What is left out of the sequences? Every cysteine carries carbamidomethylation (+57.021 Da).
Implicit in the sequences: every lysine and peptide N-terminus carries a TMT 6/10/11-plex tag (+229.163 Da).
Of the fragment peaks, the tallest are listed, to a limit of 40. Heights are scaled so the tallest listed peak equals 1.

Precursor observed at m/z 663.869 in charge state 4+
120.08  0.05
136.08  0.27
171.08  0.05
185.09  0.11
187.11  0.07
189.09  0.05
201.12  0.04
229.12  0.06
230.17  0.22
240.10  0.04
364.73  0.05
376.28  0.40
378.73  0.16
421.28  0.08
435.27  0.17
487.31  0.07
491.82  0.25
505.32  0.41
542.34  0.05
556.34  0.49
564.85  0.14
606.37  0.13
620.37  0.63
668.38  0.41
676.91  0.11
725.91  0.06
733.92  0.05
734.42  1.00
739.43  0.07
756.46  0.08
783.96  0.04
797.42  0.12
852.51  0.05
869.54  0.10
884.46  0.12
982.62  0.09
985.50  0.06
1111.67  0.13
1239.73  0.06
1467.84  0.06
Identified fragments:
376.28,y1 +K
505.32,y2 +E
668.38,y3 +Y
797.42,y4 +E
884.46,y5 +S
985.50,y6 +T
756.46,b4
378.73,b4++
869.54,b5 +I
435.27,b5++
982.62,b6 +I
491.82,b6++
1111.67,b7 +E
556.34,b7++
1239.73,b8 +Q
620.37,b8++
676.91,b9++ +L
1467.84,b10 +D
734.42,b10++
783.96,b11++ +V
487.31,y2-H2O
739.43,b4-NH3
852.51,b5-NH3
725.91,b10-NH3++
171.08,internal TS-H2O
189.09,internal TS
201.12,internal VT
229.12,internal LD
136.08,imm. Y
230.17,tag ion
Top candidate: RIQEIIEQLDVTTSEYEK
Estimated confidence: 99%
Mods: only the fixed ones
Theoretical neutral mass: 2651.4424 Da
Bonds covered: 14 of 17
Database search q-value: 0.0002
Observed mass: 2651.447 Da

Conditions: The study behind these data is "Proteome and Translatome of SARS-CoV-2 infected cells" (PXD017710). Derived from Homo sapiens. Methanol/chloroform precipitation, urea lysis, LysC/trypsin digestion, C18 SepPak desalting, TMT labelling, pooling, high-pH reversed-phase fractionation (8 fractions); Q Exactive HF. The sample: run type: fraction series; material: cells; fraction: 5. Protease for the digest: trypsin. The instrument was Q Exactive HF, and the fragmentation method was HCD.